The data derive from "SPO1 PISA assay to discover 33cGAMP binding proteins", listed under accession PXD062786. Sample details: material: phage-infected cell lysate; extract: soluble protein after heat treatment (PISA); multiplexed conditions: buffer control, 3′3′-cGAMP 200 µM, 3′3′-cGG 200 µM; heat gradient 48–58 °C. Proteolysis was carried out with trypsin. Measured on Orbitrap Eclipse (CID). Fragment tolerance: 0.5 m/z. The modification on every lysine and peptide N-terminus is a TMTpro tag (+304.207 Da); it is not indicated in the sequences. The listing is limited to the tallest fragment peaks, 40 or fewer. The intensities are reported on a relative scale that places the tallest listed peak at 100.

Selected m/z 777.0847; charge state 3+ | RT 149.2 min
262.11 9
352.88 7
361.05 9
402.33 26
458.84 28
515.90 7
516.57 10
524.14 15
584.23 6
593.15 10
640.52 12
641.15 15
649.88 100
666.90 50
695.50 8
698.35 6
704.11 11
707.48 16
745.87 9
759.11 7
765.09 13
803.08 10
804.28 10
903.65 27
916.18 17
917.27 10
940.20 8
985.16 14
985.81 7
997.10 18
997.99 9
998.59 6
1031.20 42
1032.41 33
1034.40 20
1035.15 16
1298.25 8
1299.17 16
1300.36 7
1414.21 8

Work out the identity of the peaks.
361.05 (y(3)), 524.14 (y(4)), 940.20 (y(8)), 997.10 (y(9)), 1298.25 (y(12)), 649.88 (y(12)++), 707.48 (y(13)++), 704.11 (b(4)), 803.08 (b(5)), 916.18 (b(6)), 1031.20 (b(7)), 593.15 (b(9)++), 666.90 (b(10)++), 695.50 (b(11)++), 745.87 (b(12)++), 903.65 (b(15)++), 985.16 (b(16)++), 1034.40 (b(17)++), 640.52 (y(12)-H2O++), 804.28 (y(15)-H2O++), 584.23 (b(9)-H2O++), 917.27 (b(6) isotope), 997.99 (y(9) isotope)

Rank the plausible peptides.
QTVAVIDPGFGTTDVYVSR
How sure: 99%
Competing matches: none

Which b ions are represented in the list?
b4, b5, b6, b7, b9, b10, b11, b12, b15, b16 and b17.

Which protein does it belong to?
Gp27.9 (27.9, B6V2I8), residues 186 to 204.

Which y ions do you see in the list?
y3, y4, y8, y9, y12 and y13.

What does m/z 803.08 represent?
At m/z 803.08 the ion is b(5), which denotes the first 5 residues (QTVAV), charge 1+.